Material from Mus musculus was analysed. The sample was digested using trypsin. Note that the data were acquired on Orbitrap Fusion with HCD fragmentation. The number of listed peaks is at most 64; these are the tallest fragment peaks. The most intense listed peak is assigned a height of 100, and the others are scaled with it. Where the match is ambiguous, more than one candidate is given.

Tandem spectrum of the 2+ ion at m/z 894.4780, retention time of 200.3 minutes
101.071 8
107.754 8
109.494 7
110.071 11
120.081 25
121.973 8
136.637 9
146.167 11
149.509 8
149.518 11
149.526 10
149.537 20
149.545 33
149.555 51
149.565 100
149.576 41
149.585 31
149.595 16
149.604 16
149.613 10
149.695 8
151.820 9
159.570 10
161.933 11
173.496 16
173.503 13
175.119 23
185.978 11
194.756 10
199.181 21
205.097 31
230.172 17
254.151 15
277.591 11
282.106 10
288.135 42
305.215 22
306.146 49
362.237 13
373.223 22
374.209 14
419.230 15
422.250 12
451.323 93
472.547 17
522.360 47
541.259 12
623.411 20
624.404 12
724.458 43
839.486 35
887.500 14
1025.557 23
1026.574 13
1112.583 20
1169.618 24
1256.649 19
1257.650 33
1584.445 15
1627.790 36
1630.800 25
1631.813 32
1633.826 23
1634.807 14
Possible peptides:
1. FGTLLSGSWDTTAK[TMTpro] (confidence 99%)
Theoretical neutral mass: 1786.9426 Da
Precursor mass error: -0.6 ppm
Bonds covered: 12 of 13
From protein: Phospholipase A-2-activating protein (Plaa, P27612)
Neutral mass: 1786.941 Da
Residues whose order the peaks leave open: F1-G2
Peak labels:
m/z 120.081: imm F
m/z 205.097: b2
m/z 288.135: b3-H2O
m/z 305.215: whole tag
m/z 306.146: b3
m/z 419.230: b4
m/z 451.323: y1
m/z 522.360: y2
m/z 623.411: y3
m/z 724.458: y4
m/z 839.486: y5
m/z 1025.557: y6
m/z 1112.583: y7
m/z 1169.618: y8
m/z 1256.649: y9